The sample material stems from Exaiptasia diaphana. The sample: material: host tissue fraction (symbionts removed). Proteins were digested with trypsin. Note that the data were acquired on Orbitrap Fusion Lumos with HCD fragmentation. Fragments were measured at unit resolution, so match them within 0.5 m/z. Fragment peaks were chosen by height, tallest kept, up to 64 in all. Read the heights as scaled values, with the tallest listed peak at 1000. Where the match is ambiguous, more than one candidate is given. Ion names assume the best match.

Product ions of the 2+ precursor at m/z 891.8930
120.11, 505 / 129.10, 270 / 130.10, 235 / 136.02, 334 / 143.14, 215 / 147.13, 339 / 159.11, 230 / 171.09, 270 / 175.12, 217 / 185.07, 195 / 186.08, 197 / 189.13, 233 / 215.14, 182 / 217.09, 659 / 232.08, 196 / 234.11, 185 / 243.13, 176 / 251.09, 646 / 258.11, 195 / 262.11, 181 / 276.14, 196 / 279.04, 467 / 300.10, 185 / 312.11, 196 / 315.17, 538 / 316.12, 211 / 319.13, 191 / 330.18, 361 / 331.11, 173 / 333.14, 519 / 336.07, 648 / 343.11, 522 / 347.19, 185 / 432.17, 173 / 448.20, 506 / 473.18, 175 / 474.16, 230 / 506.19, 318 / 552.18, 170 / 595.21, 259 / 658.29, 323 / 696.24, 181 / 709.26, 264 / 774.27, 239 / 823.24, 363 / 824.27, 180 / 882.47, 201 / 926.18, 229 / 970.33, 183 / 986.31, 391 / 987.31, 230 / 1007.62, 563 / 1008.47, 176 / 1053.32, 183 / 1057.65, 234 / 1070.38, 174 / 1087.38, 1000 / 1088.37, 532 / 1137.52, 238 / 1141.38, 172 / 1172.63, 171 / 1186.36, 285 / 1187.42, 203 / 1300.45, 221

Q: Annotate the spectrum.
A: 147.13 is y1, 333.14 is y2, 448.20 is y3, 595.21 is y4, 709.26 is y5, 823.24 is y6, 986.31 is y7, 1087.38 is y8, 1186.36 is y9, 1300.45 is y10, 279.04 is b2, 336.07 is b3, 696.24 is b6, 129.10 is y1-H2O, 315.17 is y2-H2O, 1070.38 is y8-NH3, 251.09 is a2, 120.11 is immonium F, 136.02 is immonium Y, 159.11 is immonium W, 824.27 is y6 13C, 987.31 is y7 13C, 1088.37 is y8 13C, 1187.42 is y9 13C

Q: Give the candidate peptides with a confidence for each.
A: {"DYGFNVTYNNFDWK": "very high, 99%"}

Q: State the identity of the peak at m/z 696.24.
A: m/z 696.24 is b6: the first 6 residues (DYGFNV), charge 1+.

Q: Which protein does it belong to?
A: Uncharacterized protein (A0A913YHJ1), residues 95 to 108.